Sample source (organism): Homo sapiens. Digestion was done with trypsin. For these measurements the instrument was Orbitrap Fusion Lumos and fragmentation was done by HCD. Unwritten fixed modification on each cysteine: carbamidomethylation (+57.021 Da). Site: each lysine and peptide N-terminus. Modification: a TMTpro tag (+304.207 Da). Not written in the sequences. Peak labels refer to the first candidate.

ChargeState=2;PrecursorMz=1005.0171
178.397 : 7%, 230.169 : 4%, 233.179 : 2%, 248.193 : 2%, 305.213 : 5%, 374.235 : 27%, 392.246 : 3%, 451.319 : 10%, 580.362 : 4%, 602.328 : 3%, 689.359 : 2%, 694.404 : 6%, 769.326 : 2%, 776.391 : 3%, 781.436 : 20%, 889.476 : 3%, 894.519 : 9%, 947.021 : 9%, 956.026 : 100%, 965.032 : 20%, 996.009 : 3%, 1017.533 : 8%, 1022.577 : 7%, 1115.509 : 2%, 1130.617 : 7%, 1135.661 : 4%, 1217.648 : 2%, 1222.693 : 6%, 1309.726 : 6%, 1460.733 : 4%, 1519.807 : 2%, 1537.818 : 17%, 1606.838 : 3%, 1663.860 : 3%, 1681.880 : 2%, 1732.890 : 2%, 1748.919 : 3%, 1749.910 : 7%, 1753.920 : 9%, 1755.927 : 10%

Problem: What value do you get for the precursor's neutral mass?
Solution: Computed: 2008.020 Da. Method: (m/z − 1.00728) × 2.

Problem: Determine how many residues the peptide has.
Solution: Length: 12 residues.

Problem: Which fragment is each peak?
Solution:
- prec-H3PO4(2+), 956.03
- y4, 781.44
- y11, 1537.82
- y1, 451.32
- y5, 894.52
- b7-H3PO4, 1017.53
- y6, 1022.58
- b8-H3PO4, 1130.62
- y3, 694.40
- y8, 1222.69
- y9, 1309.73
- intact tag, 305.21
- y2, 580.36
- y7, 1135.66
- b11-H3PO4, 1460.73
- b6-H3PO4, 889.48
- b3-H3PO4, 602.33
- b5-H3PO4, 776.39
- prec-H2O(2+), 996.01
- y11-H2O, 1519.81
- b7, 1115.51
- b9-H3PO4, 1217.65
- b4-H2O, 769.33
- b4-H3PO4, 689.36

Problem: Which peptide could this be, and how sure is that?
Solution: S(+79.97)PMSSLQISNEK [firm]

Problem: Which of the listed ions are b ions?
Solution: b7.